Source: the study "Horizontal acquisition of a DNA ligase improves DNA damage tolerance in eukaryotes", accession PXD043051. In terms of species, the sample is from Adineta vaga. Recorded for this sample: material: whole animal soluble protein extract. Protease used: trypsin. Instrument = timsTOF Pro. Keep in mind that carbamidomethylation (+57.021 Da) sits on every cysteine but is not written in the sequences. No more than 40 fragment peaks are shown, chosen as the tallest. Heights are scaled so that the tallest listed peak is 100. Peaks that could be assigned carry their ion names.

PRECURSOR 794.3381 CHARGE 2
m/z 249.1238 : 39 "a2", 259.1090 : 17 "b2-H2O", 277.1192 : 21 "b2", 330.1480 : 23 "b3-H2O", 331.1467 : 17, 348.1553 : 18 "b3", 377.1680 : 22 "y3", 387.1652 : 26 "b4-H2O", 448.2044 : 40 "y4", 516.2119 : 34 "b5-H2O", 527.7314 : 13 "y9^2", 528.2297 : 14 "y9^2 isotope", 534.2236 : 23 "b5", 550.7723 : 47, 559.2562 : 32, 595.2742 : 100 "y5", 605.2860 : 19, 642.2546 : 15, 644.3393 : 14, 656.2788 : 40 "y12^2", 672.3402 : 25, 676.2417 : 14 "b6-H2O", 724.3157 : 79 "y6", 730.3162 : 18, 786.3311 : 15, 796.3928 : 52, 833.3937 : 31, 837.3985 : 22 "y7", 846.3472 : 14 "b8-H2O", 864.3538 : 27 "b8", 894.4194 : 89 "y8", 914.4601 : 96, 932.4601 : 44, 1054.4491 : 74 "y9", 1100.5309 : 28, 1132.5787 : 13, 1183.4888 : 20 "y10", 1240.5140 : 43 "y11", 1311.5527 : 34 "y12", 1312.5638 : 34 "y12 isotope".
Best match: EFAGECGIEFADDK (confidence 99%)
Modifications: only the fixed ones; Elemental formula: C68H98N16O26S; Calculated monoisotopic mass: 1586.6559 Da; Mass error: +3.6 ppm; Bonds covered: 10 of 13; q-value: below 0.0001; Measured neutral mass: 1586.662 Da